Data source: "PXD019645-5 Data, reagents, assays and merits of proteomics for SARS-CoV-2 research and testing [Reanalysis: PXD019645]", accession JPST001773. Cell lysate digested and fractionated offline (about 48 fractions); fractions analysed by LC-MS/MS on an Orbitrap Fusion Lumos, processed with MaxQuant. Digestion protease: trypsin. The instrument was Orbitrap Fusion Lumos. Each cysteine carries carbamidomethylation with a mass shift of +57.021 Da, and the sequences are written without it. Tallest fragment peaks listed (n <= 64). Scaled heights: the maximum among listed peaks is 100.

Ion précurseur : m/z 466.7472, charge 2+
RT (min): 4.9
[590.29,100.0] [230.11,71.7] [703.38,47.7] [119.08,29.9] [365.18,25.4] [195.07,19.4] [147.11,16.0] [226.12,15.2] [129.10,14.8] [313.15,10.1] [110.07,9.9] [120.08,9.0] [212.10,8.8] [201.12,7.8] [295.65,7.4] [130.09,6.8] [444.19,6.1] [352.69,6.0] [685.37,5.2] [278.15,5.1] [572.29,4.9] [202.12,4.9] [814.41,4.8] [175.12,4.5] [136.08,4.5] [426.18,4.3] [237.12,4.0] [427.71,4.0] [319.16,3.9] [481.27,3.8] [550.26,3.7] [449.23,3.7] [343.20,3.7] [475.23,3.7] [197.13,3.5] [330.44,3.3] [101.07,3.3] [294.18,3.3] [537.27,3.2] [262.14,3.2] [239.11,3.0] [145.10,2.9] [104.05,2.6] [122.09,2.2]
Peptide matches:
1. TQLPQSMK, confident
Mods: none | Molecular formula: C39H69N11O13S | Calculated monoisotopic mass: 931.4797 Da | Precursor error: +0.2 ppm | Explained intensity: 71% | Cleavages seen: 5 of 7 | Measured neutral mass: 931.480 Da | Residues the ladder does not order: T1-Q2, P4-Q5
Identified fragments:
[590.29,100.0] [y5] [230.11,71.7] [b2] [703.38,47.7] [y6] [119.08,29.9] [?] [365.18,25.4] [y3] [195.07,19.4] [?] [147.11,16.0] [y1] [226.12,15.2] [PQ internal] [129.10,14.8] [y1-H2O] [313.15,10.1] [PQS internal] [110.07,9.9] [?] [120.08,9.0] [?] [212.10,8.8] [b2-H2O] [201.12,7.8] [?] [295.65,7.4] [y5++] [130.09,6.8] [y1-NH3] [444.19,6.1] [PQSM internal] [352.69,6.0] [?] [685.37,5.2] [y6-H2O] [278.15,5.1] [y2] [572.29,4.9] [?] [202.12,4.9] [a2] [814.41,4.8] [y7-NH3] [175.12,4.5] [?] [136.08,4.5] [?] [426.18,4.3] [?] [237.12,4.0] [?] [427.71,4.0] [?] [319.16,3.9] [?] [481.27,3.8] [?] [550.26,3.7] [?] [449.23,3.7] [?] [343.20,3.7] [b3] [475.23,3.7] [y4-H2O] [197.13,3.5] [?] [330.44,3.3] [?] [101.07,3.3] [immonium Q] [294.18,3.3] [?] [537.27,3.2] [?] [262.14,3.2] [?] [239.11,3.0] [?] [145.10,2.9] [?] [104.05,2.6] [immonium M] [122.09,2.2] [?]